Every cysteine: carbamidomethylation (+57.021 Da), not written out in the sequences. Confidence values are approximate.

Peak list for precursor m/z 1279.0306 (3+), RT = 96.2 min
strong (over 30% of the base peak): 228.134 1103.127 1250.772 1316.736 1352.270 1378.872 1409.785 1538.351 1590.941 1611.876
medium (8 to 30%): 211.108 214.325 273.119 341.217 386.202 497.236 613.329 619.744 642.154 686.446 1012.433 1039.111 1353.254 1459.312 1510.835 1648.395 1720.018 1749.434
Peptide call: VQLSNAFGTVDATLDVEIQDKPDKPTGPIVIEALLK [90%]
Mods: none; Calculated mass: 3834.0666 Da; Residues whose order the peaks leave open: V1-Q2, S4-A6, G8-T9, T13-K21, P22-D23, P25-V30, I31-K36
Explained peaks: {"211.108": "b2-NH3", "228.134": "b2", "273.119": "int(SNA)", "341.217": "b3", "386.202": "int(LSNA)", "613.329": "b6", "686.446": "y6", "1250.772": "y12", "1316.736": "y24^2", "1352.270": "y25^2", "1378.872": "y13", "1409.785": "y26^2", "1459.312": "y27^2", "1538.351": "y29^2", "1590.941": "y15", "1611.876": "y30^2"}

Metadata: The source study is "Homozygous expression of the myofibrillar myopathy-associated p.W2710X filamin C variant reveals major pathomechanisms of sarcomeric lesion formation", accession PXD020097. Sample: Mus musculus. The sample was digested using trypsin. Acquisition was done on Q Exactive.